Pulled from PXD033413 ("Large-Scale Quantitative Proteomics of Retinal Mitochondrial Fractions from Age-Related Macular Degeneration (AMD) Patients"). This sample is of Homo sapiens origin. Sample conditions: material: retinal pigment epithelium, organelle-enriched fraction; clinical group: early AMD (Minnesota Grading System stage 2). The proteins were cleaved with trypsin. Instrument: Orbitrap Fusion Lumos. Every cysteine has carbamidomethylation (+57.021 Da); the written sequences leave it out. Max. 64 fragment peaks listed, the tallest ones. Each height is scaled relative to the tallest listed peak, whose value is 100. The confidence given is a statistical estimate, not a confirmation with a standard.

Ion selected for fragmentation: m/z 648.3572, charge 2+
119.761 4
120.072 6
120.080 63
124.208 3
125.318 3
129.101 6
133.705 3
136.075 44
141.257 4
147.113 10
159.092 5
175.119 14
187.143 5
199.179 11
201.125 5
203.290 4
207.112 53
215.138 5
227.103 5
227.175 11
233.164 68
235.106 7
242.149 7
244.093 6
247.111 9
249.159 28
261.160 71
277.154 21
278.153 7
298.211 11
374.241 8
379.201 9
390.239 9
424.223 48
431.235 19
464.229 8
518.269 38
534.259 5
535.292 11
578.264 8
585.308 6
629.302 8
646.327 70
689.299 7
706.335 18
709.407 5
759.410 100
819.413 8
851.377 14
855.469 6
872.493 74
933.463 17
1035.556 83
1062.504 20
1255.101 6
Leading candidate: FLYLLQSGQAR, almost certain
Mods: none; Calculated monoisotopic mass: 1294.7034 Da; Precursor error: -2.7 ppm; Matched intensity: 72%; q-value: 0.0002; Source protein: Peroxisomal bifunctional enzyme (EHHADH, Q08426); Protein positions: 256-266
Peak identities: {"759.41": "y7", "1035.56": "y9", "872.49": "y8", "261.16": "b2", "646.33": "y6", "233.16": "a2", "120.08": "imm(F)", "424.22": "b3", "136.08": "imm(Y)", "518.27": "y5", "249.16": "LY-CO internal", "277.15": "LY internal", "431.24": "y4", "175.12": "y1", "199.18": "LL-CO internal", "227.18": "LL internal", "390.24": "LYL internal", "629.30": "y6-NH3", "242.15": "LQ internal", "855.47": "y8-NH3"}